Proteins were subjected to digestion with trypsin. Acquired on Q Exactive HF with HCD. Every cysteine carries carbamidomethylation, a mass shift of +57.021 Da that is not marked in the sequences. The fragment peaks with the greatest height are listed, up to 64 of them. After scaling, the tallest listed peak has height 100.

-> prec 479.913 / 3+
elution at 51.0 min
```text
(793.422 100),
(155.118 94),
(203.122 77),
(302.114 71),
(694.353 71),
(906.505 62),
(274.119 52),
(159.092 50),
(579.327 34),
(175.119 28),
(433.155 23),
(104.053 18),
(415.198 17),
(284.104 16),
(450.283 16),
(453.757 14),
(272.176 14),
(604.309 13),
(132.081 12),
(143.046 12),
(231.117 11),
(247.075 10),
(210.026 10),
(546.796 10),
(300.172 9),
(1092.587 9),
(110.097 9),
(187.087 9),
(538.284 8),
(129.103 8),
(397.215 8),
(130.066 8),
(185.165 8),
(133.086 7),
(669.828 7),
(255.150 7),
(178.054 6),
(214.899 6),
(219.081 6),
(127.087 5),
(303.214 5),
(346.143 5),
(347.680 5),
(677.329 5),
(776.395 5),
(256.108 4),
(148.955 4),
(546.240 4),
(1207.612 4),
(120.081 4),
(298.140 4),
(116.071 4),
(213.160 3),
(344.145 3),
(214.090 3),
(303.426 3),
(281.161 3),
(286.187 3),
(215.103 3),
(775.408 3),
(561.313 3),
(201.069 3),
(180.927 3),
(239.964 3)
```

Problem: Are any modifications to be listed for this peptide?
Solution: None.

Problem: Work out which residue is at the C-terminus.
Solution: Arginine (R).

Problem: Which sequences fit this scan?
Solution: VMDWLVDEFKR
Confidence: 0.99
Other candidates: -

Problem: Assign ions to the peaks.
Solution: 175.119: y1, 303.214: y2, 450.283: y3, 579.327: y4, 694.353: y5, 347.680: y5²⁺, 793.422: y6, 397.215: y6²⁺, 906.505: y7, 453.757: y7²⁺, 1092.587: y8, 546.796: y8²⁺, 1207.612: y9, 604.309: y9²⁺, 669.828: y10²⁺, 231.117: b2, 346.143: b3, 286.187: y2-NH3, 561.313: y4-H2O, 281.161: y4-H2O²⁺, 677.329: y5-NH3, 775.408: y6-H2O, 776.395: y6-NH3, 538.284: y8-NH3²⁺, 203.122: a2, 185.165: int LV-CO, 213.160: int LV, 215.103: int VD, 219.081: int MD-CO, 247.075: int MD, 272.176: int WL-CO, 274.119: int DW-CO, 300.172: int WL, 302.114: int DW, 344.145: int VDE, 415.198: int DWL, 433.155: int MDW, 546.240: int MDWL, 104.053: immonium M, 120.081: immonium F, 159.092: immonium W

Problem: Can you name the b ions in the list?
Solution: b2 and b3.

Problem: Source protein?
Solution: Chaperone protein DnaK (dnaK, A0A0S4KWA8), residues 231 to 241.

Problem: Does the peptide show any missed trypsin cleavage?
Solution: 1 altogether: after K10.